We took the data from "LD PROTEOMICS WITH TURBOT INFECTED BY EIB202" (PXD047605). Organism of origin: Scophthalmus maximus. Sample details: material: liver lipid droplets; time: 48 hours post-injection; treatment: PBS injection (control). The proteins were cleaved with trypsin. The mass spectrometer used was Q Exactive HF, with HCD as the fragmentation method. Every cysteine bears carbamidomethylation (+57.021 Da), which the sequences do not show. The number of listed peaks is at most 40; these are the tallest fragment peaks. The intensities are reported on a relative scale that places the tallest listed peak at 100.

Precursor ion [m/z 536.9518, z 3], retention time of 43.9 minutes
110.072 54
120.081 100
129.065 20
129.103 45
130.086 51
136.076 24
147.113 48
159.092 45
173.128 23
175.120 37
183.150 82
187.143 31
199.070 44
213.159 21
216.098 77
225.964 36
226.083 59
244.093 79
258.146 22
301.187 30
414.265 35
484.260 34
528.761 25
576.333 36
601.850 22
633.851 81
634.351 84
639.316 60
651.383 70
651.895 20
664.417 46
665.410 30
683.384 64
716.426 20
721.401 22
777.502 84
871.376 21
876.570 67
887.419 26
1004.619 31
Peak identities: 110.072 Imm-H, 129.103 y1-H2O, 130.086 y1-NH3, 147.113 y1, 213.159 internal VL, 216.098 a2, 226.083 b2-H2O, 244.093 b2, 301.187 y3, 576.333 y10 2+, 601.850 y11-CH4SO 2+, 633.851 y11 2+, 634.351 y11 2+ isotope, 651.383 y12-CH4SO 2+, 664.417 y6, 683.384 y12 2+, 777.502 y7, 876.570 y8, 1004.619 y9
Best candidate: NEVDM(+15.99)QVLHILGPK, 0.99
Modifications: oxidation on M5; Formula: C70H117N19O22S; Theoretical neutral mass: 1607.8341 Da; Precursor mass error: -0.3 ppm; Intensity explained: 58%; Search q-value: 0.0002; Measured neutral mass: 1607.834 Da